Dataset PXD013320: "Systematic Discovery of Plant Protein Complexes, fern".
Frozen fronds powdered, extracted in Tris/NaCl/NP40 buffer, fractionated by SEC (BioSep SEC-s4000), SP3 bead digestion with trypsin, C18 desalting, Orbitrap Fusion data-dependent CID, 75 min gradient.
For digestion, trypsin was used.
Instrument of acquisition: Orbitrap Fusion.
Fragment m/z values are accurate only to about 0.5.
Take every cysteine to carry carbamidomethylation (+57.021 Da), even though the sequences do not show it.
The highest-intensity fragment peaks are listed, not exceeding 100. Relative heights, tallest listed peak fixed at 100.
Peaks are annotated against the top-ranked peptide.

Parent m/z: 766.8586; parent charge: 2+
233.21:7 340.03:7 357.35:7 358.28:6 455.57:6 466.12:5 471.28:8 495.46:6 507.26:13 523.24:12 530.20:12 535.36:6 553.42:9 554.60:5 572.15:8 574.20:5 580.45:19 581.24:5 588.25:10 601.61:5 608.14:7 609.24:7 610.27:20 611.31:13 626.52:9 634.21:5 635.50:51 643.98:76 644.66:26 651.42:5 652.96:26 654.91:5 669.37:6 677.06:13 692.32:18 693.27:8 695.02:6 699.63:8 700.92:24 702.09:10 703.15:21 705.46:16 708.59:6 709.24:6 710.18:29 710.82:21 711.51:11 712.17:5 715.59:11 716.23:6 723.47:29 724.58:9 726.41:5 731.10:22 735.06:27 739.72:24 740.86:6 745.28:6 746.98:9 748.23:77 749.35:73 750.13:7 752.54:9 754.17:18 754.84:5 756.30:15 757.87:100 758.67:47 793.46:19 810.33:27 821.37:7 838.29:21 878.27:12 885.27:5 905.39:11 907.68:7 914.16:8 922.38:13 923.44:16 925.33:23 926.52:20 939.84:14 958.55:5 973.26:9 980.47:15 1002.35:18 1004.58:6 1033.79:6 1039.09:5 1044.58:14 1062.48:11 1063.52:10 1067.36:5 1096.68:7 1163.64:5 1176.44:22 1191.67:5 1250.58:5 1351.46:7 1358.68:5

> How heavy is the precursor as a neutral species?
Evaluating 2 × (m/z − 1.00728) gives 1531.703 Da.

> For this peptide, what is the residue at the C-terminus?
Arginine, R.

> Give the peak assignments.
466.12: y4 | 553.42: y5 | 610.27: y6 | 723.47: y7 | 838.29: y8 | 925.33: y9 | 1062.48: y10 | 1176.44: y11 | 652.96: y12(2+) | 710.18: y13(2+) | 471.28: b4 | 608.14: b5 | 810.33: b7 | 923.44: b8 | 980.47: b9 | 1067.36: b10 | 1358.68: b13 | 535.36: y5-18 | 821.37: y8-17 | 643.98: y12-18(2+) | 340.03: b3-17 | 905.39: b8-18 | 757.87: prec-18(2+) | 724.58: y7 isotope

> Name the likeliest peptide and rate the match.
IDQNHSDLGSGSFR
P(correct): 99%

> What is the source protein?
phosphoglucomutase (alpha-D-glucose-1,6-bisphosphate-dependent) (KP509_39G013100, A0A8T2PY76), residues 511 to 524.

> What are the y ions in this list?
y4, y5, y6, y7, y8, y9, y10, y11, y12 and y13.